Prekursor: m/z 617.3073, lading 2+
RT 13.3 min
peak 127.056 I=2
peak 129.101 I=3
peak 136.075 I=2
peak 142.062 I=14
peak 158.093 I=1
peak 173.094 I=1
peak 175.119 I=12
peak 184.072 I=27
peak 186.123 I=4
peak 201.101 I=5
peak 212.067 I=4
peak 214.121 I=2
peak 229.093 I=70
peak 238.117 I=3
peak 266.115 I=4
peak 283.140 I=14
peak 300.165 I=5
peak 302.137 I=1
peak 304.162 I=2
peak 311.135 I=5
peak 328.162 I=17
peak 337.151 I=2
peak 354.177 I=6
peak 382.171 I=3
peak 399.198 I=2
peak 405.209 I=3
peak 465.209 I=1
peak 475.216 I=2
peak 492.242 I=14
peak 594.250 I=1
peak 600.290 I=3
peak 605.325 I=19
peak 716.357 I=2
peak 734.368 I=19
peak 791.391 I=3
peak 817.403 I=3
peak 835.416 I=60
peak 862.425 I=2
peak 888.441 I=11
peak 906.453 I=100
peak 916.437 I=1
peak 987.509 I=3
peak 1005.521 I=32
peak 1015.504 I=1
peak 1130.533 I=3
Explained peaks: 175.119 = y1, 304.162 = y2, 405.209 = y3, 492.242 = y4, 605.325 = y5, 734.368 = y6, 835.416 = y7, 906.453 = y8, 1005.521 = y9, 229.093 = b2, 328.162 = b3, 399.198 = b4, 158.093 = y1-NH3, 475.216 = y4-NH3, 716.357 = y6-H2O, 817.403 = y7-H2O, 888.441 = y8-H2O, 987.509 = y9-H2O, 212.067 = b2-NH3, 311.135 = b3-NH3, 382.171 = b4-NH3, 201.101 = a2, 300.165 = a3, 186.123 = internal-NV-CO, 214.121 = internal-NV, 302.137 = internal-ATE
Candidates:
* [Carbamidomethyl]-GNVATEISTER (possible, 50%)

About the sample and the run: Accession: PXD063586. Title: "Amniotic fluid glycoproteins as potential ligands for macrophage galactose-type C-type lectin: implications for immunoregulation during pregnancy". Origin (species): Homo sapiens. The study tests whether human amniotic fluid glycoproteins bind the macrophage galactose-type C-type lectin (MGL, CLEC10A), a possible immunoregulatory route during pregnancy. Amniotic fluid proteins were isolated by MGL pull-down and by the GalNAc-binding lectins WFL and VVL, and identified by LC-MS/MS. MGL-isolated proteins were also separated by gel into fractions. Sample conditions: material: amniotic fluid. Proteins were subjected to digestion with trypsin. Acquired on Orbitrap Exploris 480.